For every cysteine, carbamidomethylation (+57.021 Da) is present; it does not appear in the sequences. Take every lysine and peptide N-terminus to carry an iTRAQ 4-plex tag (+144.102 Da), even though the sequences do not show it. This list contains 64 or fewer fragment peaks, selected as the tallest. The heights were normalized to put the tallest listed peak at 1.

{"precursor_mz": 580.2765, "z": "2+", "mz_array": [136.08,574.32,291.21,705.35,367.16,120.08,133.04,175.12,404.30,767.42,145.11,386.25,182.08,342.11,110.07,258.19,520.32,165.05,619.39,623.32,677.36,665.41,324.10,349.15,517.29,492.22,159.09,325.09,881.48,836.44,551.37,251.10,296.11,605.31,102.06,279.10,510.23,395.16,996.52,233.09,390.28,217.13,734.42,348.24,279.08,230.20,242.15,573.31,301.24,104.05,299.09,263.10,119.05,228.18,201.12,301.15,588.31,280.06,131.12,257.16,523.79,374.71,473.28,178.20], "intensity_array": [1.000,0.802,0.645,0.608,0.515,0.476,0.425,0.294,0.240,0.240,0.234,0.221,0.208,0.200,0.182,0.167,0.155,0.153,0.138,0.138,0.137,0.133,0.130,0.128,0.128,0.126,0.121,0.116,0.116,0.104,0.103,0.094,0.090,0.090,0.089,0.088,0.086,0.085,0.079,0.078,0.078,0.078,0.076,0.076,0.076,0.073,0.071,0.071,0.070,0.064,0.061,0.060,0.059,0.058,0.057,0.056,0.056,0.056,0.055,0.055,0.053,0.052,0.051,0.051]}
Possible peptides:
1) IQMGMLCY: secure
Formula: C47[13C]3H82N11[15N]O13S3
Error: +2.3 ppm
Matched intensity: 41%
Bond coverage: 7 of 7
Species: Mus musculus
Measured neutral mass: 1158.538 Da
Termini: one end was not made by the enzyme
What each peak is:
104.05: immonium M
133.04: immonium C(cam)
136.08: immonium Y
145.11: intact tag
182.08: y1
230.20: a1
258.19: b1
324.10: y2-H2O
342.11: y2
386.25: b2
517.29: b3
574.32: b4
677.36: a5
705.35: b5

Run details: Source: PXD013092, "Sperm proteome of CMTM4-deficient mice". Sample: Mus musculus. Sample conditions: material: sperm; itraq mix: Cmtm4 knockout and wild type. Protein digestion was performed with trypsin. The experiment used Q Exactive as its mass spectrometer.